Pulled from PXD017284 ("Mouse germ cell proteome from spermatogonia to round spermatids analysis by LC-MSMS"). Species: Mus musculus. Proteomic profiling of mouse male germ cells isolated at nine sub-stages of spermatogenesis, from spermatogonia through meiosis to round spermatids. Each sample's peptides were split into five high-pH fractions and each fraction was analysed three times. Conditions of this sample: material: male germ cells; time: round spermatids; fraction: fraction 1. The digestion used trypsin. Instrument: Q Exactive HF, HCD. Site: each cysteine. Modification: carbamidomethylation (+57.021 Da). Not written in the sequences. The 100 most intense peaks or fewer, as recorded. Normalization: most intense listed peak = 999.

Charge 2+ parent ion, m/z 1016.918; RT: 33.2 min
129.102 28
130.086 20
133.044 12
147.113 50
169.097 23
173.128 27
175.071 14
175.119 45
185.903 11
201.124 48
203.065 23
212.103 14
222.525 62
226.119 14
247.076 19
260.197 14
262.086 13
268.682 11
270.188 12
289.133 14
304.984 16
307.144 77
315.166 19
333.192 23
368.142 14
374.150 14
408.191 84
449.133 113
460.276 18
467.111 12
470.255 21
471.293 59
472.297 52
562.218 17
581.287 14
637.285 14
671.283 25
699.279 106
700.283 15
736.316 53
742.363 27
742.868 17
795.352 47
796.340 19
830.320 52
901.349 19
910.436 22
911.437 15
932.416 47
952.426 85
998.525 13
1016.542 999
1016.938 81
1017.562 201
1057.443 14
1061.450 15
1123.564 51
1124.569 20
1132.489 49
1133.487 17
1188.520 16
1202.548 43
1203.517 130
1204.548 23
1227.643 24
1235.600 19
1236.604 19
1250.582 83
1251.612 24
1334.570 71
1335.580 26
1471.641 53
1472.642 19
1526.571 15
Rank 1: SDMDIHMAAEHCQVTCK, firm, 99%
Calculated monoisotopic mass: 2031.8271 Da | From protein: TRAF-type zinc finger domain-containing protein 1 (Trafd1, Q3UDK1) | Location: 49-65
Labelled peaks: 147.113 y1+ | 307.144 y2+ | 408.191 y3+ | 795.352 y6+ | 932.416 y7+ | 1061.450 y8+ | 1132.489 y9+ | 1203.517 y10+ | 1334.570 y11+ | 1471.641 y12+ | 736.316 y12++ | 203.065 b2+ | 449.133 b4+ | 562.218 b5+ | 699.279 b6+ | 830.320 b7+ | 901.349 b8+ | 1526.571 b13+ | 129.102 y1-H2O+ | 130.086 y1-NH3+ | 289.133 y2-H2O+ | 175.071 a2+ | 671.283 a6+ | 173.128 internal VT-CO | 201.124 internal VT | 247.076 internal DM | 262.086 internal TC | 133.044 immonium C(cam) | 700.283 b6+ isotope | 1133.487 y9+ isotope | 1335.580 y11+ isotope | 1472.642 y12+ isotope